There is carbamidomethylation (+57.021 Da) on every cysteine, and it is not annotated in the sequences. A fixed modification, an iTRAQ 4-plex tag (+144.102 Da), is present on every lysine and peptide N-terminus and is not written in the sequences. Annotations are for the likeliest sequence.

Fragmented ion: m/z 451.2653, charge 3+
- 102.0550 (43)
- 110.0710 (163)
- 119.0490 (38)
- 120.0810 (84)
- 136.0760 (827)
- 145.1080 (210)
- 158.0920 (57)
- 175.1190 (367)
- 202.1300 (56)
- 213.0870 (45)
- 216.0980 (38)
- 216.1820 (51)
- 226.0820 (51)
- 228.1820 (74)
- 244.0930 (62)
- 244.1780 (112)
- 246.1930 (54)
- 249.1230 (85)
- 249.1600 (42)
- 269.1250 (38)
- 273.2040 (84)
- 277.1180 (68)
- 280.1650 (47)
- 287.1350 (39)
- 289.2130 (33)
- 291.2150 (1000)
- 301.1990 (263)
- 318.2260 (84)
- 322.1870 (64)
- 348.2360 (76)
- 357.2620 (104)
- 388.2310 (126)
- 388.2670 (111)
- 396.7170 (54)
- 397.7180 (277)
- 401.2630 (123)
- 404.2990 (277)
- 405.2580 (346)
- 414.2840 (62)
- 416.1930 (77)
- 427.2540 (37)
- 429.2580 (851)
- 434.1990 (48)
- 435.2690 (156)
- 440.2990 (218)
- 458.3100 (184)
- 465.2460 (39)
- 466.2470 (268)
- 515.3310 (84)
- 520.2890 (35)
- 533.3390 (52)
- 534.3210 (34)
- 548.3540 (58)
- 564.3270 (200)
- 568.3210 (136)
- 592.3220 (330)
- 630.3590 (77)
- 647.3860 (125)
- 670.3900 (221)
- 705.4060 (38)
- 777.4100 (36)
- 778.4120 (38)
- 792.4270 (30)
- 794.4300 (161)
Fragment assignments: 291.2150 y1 +K, 404.2990 y2 +I, 533.3390 y3 +E, 647.3860 y4 +N, 202.1300 b1 +G, 301.1990 b2 +V, 429.2580 b3 +Q, 592.3220 b4 +Y, 705.4060 b5 +L, 515.3310 y3-H2O, 630.3590 y4-NH3, 273.2040 a2, 401.2630 a3, 564.3270 a4, 216.0980 int(NE-CO), 226.0820 int(NE-H2O), 244.0930 int(NE), 102.0550 imm(E), 136.0760 imm(Y), 145.1080 cleaved tag
Candidates:
1. GVQYLNEIK | 99%
Modified residues: only the fixed ones
Precursor mass error: -0.7 ppm
Share of listed intensity explained: 52%
Cleavages seen: 8 of 8
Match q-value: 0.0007
From protein: Elongation factor 2 (Eef2, P58252)
Protein positions: 668-676
Observed mass: 1350.774 Da
Order not fixed by the main ion series: none

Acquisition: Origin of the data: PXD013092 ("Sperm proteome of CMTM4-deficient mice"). The sample was obtained from Mus musculus. Recorded for this sample: material: sperm; itraq mix: Cmtm4 knockout and wild type. Digestion was done with trypsin. Instrument used: Q Exactive.